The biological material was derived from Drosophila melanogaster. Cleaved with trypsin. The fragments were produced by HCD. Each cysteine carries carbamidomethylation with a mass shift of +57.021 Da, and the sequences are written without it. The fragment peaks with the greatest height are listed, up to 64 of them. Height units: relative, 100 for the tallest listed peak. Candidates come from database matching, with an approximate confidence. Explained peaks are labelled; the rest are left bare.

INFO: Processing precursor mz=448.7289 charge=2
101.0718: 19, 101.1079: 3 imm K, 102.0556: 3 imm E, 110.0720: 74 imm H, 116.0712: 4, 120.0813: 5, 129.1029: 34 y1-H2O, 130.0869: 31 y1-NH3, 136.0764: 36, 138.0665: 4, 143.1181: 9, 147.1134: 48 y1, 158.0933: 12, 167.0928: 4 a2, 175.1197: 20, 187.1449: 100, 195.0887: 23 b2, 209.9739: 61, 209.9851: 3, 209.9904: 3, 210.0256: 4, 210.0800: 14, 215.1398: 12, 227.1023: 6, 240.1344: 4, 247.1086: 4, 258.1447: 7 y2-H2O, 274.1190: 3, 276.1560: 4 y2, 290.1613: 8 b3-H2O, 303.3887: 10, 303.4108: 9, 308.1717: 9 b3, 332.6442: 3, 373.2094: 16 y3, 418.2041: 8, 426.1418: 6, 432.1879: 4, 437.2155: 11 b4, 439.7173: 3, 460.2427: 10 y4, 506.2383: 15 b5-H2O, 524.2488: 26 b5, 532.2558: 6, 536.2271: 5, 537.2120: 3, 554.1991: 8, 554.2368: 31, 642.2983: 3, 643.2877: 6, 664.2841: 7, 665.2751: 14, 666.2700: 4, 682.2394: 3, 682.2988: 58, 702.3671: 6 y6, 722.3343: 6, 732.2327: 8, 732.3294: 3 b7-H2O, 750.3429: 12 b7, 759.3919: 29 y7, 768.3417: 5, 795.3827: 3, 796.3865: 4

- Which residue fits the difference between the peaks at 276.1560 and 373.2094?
  gap=97.0534; residue=proline (P); residue mass=97.0528

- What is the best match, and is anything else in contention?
  HGIESPEK
P(correct): 99%

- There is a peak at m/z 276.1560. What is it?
  m/z 276.1560, ion y2, the last 2 residues (EK), charge 1+.

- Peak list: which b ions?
  b2, b3, b4, b5 and b7.

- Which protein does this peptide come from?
  Uricase (Uro, P16163), residues 100 to 107; number of other genes with the same peptide: 1.

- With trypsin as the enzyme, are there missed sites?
  None present.